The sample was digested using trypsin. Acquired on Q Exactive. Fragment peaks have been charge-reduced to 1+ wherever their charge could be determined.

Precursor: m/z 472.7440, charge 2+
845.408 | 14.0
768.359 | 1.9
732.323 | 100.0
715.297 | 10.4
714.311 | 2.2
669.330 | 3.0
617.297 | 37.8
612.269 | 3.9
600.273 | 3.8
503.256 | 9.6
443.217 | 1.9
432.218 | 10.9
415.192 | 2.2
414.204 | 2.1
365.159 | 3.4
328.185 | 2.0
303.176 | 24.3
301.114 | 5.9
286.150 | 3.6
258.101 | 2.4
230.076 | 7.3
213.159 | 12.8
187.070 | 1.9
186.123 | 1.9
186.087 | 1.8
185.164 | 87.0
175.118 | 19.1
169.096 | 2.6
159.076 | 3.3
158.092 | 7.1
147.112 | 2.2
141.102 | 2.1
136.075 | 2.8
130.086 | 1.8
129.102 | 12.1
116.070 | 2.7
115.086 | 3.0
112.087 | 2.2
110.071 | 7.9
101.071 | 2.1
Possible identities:
* VIDNAEGAR | 0.99
Mods: none
Chemical formula: C38H65N13O15
Precursor error: +1.2 ppm
Explained intensity: 87%
Bonds covered: 7 of 8
Neutral mass: 943.473 Da
Identified fragments:
y7	732.323
a2	185.164
y6	617.297
y3	303.176
y1	175.118
y8	845.408
b2	213.159
y4	432.218
y7-NH3	715.297
y5	503.256
int. DN	230.076
y1-NH3	158.092
int. DNA	301.114
y6-NH3	600.273
y3-NH3	286.150
int. EG-CO	159.076
imm. R-NH3	112.087
y4-NH3	415.192
y7-H2O	714.311
y4-H2O	414.204
b3	328.185
int. EG	187.070
int. NA	186.087